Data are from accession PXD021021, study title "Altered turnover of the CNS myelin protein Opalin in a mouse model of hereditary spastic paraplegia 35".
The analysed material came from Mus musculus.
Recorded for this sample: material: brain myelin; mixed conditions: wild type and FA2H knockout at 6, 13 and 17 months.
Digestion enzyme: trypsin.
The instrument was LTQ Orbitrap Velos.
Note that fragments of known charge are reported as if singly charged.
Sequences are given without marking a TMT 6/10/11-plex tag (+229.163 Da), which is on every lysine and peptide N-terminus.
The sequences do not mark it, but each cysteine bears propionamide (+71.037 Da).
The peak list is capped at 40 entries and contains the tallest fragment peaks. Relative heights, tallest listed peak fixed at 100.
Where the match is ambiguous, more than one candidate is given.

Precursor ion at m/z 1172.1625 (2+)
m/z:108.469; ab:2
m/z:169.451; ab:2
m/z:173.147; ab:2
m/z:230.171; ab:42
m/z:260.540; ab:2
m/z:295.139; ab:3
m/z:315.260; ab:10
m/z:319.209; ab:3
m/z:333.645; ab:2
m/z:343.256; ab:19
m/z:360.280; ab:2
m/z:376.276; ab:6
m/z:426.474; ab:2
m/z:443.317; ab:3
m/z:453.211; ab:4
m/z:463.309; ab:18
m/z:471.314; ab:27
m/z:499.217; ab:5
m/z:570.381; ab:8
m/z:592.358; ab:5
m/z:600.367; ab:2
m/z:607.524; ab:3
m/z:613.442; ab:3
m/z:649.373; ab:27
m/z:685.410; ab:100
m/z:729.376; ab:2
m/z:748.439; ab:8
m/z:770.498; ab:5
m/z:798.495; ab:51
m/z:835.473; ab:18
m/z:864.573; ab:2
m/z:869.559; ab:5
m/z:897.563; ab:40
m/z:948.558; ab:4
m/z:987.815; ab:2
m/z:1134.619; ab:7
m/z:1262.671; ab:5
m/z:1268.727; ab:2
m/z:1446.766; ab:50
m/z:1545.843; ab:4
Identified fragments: 376.276 y1, 463.309 y2, 649.373 y4, 748.439 y5, 835.473 y6, 948.558 y7, 1134.619 y9, 1262.671 y10, 1446.766 y12, 1545.843 y13, 343.256 b1, 471.314 b2, 570.381 b3, 685.410 b4, 798.495 b5, 897.563 b6, 315.260 a1, 443.317 a2, 770.498 a5, 499.217 internal PSQGE, 230.171 intact tag
Candidate peptides:
1) LQVDIVPSQGEISVGESK	near certain, 99%
Mods: only the fixed ones; Elemental formula: C97[13C]8H177N23[15N]2O34; Bonds covered: 14 of 17; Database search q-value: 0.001; From protein: Neural cell adhesion molecule 1 (Ncam1, P13595); Position in protein: 20-37; Organism: Mus musculus